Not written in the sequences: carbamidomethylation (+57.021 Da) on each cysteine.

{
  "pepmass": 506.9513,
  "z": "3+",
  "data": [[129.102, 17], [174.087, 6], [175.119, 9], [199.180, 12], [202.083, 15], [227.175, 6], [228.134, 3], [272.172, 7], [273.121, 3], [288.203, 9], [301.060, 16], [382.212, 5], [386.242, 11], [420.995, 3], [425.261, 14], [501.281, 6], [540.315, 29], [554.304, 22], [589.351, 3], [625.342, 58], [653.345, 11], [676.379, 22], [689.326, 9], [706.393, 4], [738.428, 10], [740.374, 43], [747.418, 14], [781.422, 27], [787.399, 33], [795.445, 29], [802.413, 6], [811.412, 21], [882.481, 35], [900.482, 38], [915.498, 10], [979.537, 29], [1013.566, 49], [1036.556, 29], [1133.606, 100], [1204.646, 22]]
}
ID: KSVAPGPSGLAEHLR, 99%
Modifications: none
Theoretical neutral mass: 1517.8314 Da
Cleavages seen: 12 of 14
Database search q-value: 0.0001
Protein match: Coatomer subunit alpha (LOC113495443, A0A7E5VNQ1)
Location: 170-184
Observed mass: 1517.832 Da
Stretches of unproven order: K1-V3
Peak labels: 175.119: y1; 288.203: y2; 425.261: y3; 554.304: y4; 625.342: y5; 738.428: y6; 795.445: y7; 882.481: y8; 979.537: y9; 1036.556: y10; 1133.606: y11; 1204.646: y12; 386.242: b4; 540.315: b6; 781.422: b9; 706.393: b8-H2O; 382.212: b9-H2O^2; 501.281: precursor-NH3^3

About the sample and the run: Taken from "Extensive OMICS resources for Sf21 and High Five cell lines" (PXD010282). Species in the dataset: Spodoptera frugiperda and Trichoplusia ni. Sample details: strain: High Five; material: cells; extract: tryptic peptides, high pH reversed-phase prefractionated; method: MaxQuant Andromeda peak list, HCD FTMS. Protease for the digest: trypsin. Fragment peaks have been charge-reduced to 1+ wherever their charge could be determined.